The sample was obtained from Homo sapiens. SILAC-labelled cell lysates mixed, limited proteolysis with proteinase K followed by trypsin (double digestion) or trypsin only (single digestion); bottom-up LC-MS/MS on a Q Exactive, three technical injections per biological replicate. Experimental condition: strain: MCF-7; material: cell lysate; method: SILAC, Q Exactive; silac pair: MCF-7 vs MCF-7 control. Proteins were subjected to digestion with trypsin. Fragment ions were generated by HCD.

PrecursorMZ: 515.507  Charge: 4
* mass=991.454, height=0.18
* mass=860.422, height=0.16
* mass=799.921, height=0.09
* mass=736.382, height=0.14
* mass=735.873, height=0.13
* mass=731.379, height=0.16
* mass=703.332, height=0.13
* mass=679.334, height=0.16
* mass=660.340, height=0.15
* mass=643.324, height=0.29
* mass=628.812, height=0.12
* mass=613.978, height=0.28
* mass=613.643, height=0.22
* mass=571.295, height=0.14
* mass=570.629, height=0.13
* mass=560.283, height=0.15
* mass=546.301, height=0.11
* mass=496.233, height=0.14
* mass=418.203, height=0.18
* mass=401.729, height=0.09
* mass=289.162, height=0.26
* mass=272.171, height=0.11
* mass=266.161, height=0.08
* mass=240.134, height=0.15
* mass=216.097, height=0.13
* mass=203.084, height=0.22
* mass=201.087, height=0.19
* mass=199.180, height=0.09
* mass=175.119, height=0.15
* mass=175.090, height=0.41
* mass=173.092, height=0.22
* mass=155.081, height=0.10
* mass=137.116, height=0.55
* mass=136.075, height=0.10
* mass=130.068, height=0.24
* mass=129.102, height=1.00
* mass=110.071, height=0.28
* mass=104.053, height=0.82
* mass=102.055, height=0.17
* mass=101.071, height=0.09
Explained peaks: 175.119 is y1; 289.162 is y2; 418.203 is y3; 546.301 is y4; 660.340 is y5; 731.379 is y6; 860.422 is y7; 991.454 is y8; 496.233 is y8++; 560.283 is y9++; 628.812 is y10++; 679.334 is y11++; 735.873 is y12++; 799.921 is y13++; 643.324 is y16+++; 203.084 is b2; 175.090 is a2; 173.092 is internal-AE-CO; 201.087 is internal-AE; 266.161 is internal-HK; 102.055 is immonium E; 104.053 is immonium M; 110.071 is immonium H
Leading candidate: MAEEKLTHKMEANKENR
Confidence: 99%
Also possible: none
Modified residues: none | Monoisotopic mass: 2057.9986 Da | Explained intensity: 57% | Bond coverage: 15 of 16 | Protein: Stathmin (STMN1, P16949) | Position in protein: 96-112 | Taxon: Homo sapiens | Neutral mass: 2057.999 Da | Residues the ladder does not order: none